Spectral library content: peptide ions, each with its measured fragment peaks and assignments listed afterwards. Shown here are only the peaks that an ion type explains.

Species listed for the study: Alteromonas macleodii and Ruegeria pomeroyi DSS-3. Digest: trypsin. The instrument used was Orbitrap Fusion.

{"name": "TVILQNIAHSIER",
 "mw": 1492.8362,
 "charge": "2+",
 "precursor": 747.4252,
 "mz": [173.128, 175.119, 199.180, 201.123, 227.175, 242.150, 304.161, 314.207, 356.194, 427.291, 504.277, 525.771, 534.283, 590.825, 638.853, 641.335, 647.366, 712.372, 825.458, 922.469, 939.499, 1050.531, 1067.558, 1180.643, 1293.728],
 "ab": [6377, 2487, 1196, 10000, 1085, 913, 560, 5396, 1049, 892, 2239, 1322, 720, 1970, 603, 3081, 1721, 5771, 2329, 562, 5767, 1489, 5747, 5508, 2239],
 "annotation": ["a2", "y1", "internal IL-CO", "b2", "internal IL", "internal LQ", "y2", "b3", "internal LQN", "b4", "y4", "y9-NH3++", "y9++", "y10++", "y11-NH3++", "y5", "y11++", "y6", "y7", "y8-NH3", "y8", "y9-NH3", "y9", "y10", "y11"]}
Est. probability: 0.99

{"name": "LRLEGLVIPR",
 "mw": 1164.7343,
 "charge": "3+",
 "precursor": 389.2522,
 "mz": [157.109, 158.092, 171.112, 175.119, 185.165, 213.159, 253.166, 255.145, 270.192, 272.171, 327.720, 367.247, 385.256, 484.323, 512.318, 541.346, 569.341, 654.429, 682.424, 753.495, 781.496],
 "ab": [217, 1190, 202, 6851, 1995, 375, 2915, 3257, 1112, 10000, 1375, 238, 5308, 6865, 1820, 1157, 5791, 4407, 3569, 1826, 1478],
 "annotation": ["y1-H2O", "y1-NH3", "internal GL", "y1", "internal LV-CO", "internal LV", "b2-NH3", "y2-NH3", "b2", "y2", "y6++", "y3-H2O", "y3", "y4", "b4", "a5", "b5", "y6", "b6", "a7", "b7"]}
Est. probability: 0.99